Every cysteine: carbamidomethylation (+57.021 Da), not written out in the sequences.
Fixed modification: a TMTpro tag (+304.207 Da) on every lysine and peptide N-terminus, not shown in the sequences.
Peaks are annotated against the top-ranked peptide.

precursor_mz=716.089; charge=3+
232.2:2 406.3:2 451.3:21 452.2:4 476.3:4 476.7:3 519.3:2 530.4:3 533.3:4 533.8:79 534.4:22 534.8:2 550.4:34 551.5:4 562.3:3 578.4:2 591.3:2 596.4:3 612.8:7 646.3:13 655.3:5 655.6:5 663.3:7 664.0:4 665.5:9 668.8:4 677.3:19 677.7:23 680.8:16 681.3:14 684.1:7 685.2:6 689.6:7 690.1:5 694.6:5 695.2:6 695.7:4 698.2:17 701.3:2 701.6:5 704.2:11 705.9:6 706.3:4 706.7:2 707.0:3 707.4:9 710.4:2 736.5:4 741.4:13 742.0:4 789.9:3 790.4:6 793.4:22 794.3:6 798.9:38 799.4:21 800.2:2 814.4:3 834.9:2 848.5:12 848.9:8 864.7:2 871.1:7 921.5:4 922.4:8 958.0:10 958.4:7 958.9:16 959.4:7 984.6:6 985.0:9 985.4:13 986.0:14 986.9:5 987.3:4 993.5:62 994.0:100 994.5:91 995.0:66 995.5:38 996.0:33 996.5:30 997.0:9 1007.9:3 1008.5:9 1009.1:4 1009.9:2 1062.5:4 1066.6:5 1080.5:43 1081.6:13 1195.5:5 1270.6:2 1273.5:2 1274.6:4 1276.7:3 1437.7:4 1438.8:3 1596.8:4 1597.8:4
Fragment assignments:
451.3 y1
550.4 y2
665.5 y3
736.5 y4
793.4 y5
922.4 y6
1080.5 y8
1195.5 y9
814.4 y10++
871.1 y11++
406.3 b1
519.3 b2
1066.6 b4
533.8 b4++
612.8 b6++
677.7 b7++
705.9 b8++
741.4 b9++
1596.8 b10
798.9 b10++
848.5 b11++
452.2 y1 M+1
551.5 y2 M+1
794.3 y5 M+1
1081.6 y8 M+1
1597.8 b10 M+1
Peptide matches:
1. TLKDGTEGADVK - very strong
Modifications: only the fixed ones
Molecular formula: C75[13C]21H163N17[15N]6O30
Calculated mass: 2145.2463 Da
Share of listed intensity explained: 31%
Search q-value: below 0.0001
Observed mass: 2145.245 Da
Residues the ladder does not order: G5-T6

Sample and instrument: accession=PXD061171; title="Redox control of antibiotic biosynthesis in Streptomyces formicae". Sample origin: Streptomyces formicae. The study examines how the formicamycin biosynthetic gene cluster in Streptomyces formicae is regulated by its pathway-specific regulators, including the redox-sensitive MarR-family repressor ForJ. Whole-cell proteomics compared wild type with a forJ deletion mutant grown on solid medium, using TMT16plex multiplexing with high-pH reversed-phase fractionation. Recorded for this sample: material: whole-cell biomass; medium: SFM agar; time: 5 days growth. Cleavage enzyme: trypsin. Acquired on Orbitrap Eclipse with CID. Expect fragment mass errors of up to 0.5 m/z.